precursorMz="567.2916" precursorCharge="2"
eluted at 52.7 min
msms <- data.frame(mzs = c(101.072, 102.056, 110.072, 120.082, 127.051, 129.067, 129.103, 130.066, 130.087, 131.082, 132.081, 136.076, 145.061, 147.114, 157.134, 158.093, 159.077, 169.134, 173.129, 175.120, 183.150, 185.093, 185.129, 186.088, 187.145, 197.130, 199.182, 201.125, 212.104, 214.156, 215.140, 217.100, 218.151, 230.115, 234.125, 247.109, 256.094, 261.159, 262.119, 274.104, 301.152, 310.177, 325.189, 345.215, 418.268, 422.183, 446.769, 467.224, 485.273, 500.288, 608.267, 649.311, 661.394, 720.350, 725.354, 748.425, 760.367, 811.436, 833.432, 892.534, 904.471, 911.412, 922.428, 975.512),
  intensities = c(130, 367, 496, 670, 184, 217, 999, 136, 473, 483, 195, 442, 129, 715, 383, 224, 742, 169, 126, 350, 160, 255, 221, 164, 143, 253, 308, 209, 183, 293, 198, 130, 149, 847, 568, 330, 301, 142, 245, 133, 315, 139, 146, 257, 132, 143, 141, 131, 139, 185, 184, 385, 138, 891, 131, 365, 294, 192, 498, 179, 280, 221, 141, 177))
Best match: SAAALANLC[Carbamidomethyl]SR (confidence 0.99)
Formula: C45H80N16O16S
Theoretical neutral mass: 1132.5659 Da
Precursor error: +2.4 ppm
Backbone bonds with an ion: 7 of 10
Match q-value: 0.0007
Source protein: Vacuolar protein 8 (VAC8, Q59MN0)
Position in protein: 439-449
Specificity: one end was not made by the enzyme
Interpreted peaks: 131.082 a2; 158.093 y1-NH3; 159.077 b2; 175.120 y1; 212.104 b3-H2O; 230.115 b3; 301.152 b4; 422.183 y3; 485.273 b6; 649.311 y5; 720.350 y6; 833.432 y7; 904.471 y8; 975.512 y9

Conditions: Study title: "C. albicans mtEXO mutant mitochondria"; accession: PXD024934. Organism(s): Candida albicans. Cleavage enzyme: trypsin. Instrument: LTQ Orbitrap Elite, HCD.